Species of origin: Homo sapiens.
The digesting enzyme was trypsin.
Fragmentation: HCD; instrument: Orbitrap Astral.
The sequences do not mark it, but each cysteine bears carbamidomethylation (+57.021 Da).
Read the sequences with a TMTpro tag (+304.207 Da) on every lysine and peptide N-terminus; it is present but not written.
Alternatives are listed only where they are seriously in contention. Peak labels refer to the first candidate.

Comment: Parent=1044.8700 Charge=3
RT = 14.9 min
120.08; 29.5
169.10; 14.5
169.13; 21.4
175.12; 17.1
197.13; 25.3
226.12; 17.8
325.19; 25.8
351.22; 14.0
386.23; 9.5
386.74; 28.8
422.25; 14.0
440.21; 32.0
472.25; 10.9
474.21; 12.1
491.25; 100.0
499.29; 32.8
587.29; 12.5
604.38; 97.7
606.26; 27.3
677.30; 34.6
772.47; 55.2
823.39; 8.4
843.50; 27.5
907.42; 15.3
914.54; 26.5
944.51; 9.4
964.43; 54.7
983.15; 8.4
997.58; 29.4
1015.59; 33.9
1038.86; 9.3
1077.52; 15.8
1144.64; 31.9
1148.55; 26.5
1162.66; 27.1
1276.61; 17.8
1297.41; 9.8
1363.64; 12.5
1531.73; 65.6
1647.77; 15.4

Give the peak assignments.
immonium F at 120.08, int(PA) at 169.10, int(PV-CO) at 169.13, y1 at 175.12, int(PV) at 197.13, int(PVQ) at 325.19, int(PVQD) at 440.21, int(FPVQ) at 472.25, y4-NH3 at 474.21, b2 at 604.38, y5 at 606.26, y6 at 677.30, b4 at 772.47, b5 at 843.50, y8 at 907.42, b6 at 914.54, y9 at 964.43, b7-H2O at 997.58, b7 at 1015.59, precursor-H2O+++ at 1038.86, y10 at 1077.52, b8-H2O at 1144.64, y11 at 1148.55, b8 at 1162.66, y13 at 1276.61, y14 at 1363.64, y16 at 1531.73

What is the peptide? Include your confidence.
WLPAAATFPVQDPASGAALGMVADCGVR, firm, 99%

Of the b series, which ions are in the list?
b2, b4, b5, b6, b7 and b8.

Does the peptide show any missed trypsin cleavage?
Count: 0.

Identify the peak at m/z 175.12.
Identity of m/z 175.12: y1 - the last residue (R), charge 1+.

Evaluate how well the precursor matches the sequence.
Calculated m/z 1044.8692 implies an error of +0.8 ppm.